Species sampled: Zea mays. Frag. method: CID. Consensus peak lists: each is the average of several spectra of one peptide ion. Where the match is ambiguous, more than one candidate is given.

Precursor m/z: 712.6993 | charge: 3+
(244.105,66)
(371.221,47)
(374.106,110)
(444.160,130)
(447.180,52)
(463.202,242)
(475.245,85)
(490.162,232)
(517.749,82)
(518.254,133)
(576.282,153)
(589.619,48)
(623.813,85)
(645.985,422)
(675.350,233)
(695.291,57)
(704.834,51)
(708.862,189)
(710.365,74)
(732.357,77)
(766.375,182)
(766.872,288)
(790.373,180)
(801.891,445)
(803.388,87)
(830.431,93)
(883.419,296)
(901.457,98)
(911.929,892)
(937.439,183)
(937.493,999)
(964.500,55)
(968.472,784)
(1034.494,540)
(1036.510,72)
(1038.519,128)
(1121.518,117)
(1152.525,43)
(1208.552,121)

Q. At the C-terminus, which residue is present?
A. K, that is, lysine.

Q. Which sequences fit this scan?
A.
* TVLGYADAVAHHAGQAVAEGAK	0.99

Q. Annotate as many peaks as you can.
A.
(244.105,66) unassigned
(371.221,47) b4
(374.106,110) unassigned
(444.160,130) unassigned
(447.180,52) unassigned
(463.202,242) unassigned
(475.245,85) y5
(490.162,232) unassigned
(517.749,82) unassigned
(518.254,133) unassigned
(576.282,153) unassigned
(589.619,48) unassigned
(623.813,85) y13++
(645.985,422) y20+++
(675.350,233) unassigned
(695.291,57) unassigned
(704.834,51) unassigned
(708.862,189) y15++
(710.365,74) unassigned
(732.357,77) unassigned
(766.375,182) y16++
(766.872,288) y16++ isotope
(790.373,180) unassigned
(801.891,445) y17++
(803.388,87) unassigned
(830.431,93) y9
(883.419,296) y18++
(901.457,98) y10
(911.929,892) y19++
(937.439,183) unassigned
(937.493,999) unassigned
(964.500,55) unassigned
(968.472,784) y20++
(1034.494,540) unassigned
(1036.510,72) unassigned
(1038.519,128) y11
(1121.518,117) unassigned
(1152.525,43) unassigned
(1208.552,121) unassigned